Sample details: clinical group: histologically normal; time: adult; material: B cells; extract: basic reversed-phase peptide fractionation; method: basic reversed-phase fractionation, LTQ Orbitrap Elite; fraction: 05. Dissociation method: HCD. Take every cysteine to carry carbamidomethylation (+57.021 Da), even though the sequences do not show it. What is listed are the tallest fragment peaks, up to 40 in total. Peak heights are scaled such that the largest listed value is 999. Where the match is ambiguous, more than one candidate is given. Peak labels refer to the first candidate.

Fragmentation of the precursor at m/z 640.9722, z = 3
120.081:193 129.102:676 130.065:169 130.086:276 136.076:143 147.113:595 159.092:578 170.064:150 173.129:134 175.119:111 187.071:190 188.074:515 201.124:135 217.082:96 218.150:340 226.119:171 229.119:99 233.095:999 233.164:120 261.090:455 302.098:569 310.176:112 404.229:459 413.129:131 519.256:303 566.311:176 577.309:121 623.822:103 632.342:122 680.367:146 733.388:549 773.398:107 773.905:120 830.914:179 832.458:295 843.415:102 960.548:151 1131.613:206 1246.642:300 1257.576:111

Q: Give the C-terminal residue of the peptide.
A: K, that is, lysine.

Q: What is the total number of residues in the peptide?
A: The peptide has 17 residues.

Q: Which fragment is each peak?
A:
147.113  y1 +K
218.150  y2 +A
404.229  y3 +W
519.256  y4 +D
632.342  y5 +L
733.388  y6 +T
832.458  y7 +V
960.548  y8 +K
1131.613  y10 +GN
566.311  y10++
1246.642  y11 +D
623.822  y11++
680.367  y12++ +I
773.398  y14++ +GE
830.914  y15++ +D
261.090  b2 +ME
129.102  y1-H2O
130.086  y1-NH3
201.124  y2-NH3
233.095  a2
187.071  int(GE)
229.119  int(ID)
302.098  int(EDG)
159.092  imm W
773.905  y14++ iso1

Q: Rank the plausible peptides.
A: MEDGEIDGNKVTLDWAK
Assignment confidence: near certain